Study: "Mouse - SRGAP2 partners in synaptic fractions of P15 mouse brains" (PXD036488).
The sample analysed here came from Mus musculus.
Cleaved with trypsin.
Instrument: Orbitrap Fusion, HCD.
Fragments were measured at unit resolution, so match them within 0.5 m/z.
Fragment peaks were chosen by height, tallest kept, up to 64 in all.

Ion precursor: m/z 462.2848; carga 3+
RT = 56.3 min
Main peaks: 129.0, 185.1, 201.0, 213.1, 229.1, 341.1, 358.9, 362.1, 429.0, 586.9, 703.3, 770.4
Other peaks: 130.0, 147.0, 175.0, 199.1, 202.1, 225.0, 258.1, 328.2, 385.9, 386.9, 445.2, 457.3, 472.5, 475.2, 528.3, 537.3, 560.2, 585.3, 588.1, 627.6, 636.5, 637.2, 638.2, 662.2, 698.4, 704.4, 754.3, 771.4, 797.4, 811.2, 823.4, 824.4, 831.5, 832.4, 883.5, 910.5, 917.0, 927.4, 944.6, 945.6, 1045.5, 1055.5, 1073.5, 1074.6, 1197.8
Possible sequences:
  LVVELKDIISQK (prob. 99%)
PTMs: none; Elemental formula: C63H113N15O19; Calculated mass: 1383.8337 Da; Precursor mass error: -0.8 ppm; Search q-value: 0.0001; Species: Mus musculus; Neutral mass: 1383.833 Da; Order not shown by the fragments: S10-Q11
Peak identities:
* 129.0 = y_1-18
* 147.0 = y_1
* 185.1 = a_2
* 213.1 = b_2
* 258.1 = y_2-17
* 358.9 = y_9(3+)
* 362.1 = y_3
* 457.3 = y_4-18
* 472.5 = y_8(2+)
* 475.2 = y_4
* 528.3 = y_9-18(2+)
* 537.3 = y_9(2+)
* 586.9 = y_10(2+)
* 636.5 = y_11(2+)
* 703.3 = y_6
* 704.4 = y_6 13C
* 797.4 = b_7
* 831.5 = y_7
* 832.4 = y_7 13C
* 910.5 = b_8
* 944.6 = y_8
* 945.6 = y_8 13C
* 1055.5 = y_9-18
* 1073.5 = y_9
* 1074.6 = y_9 13C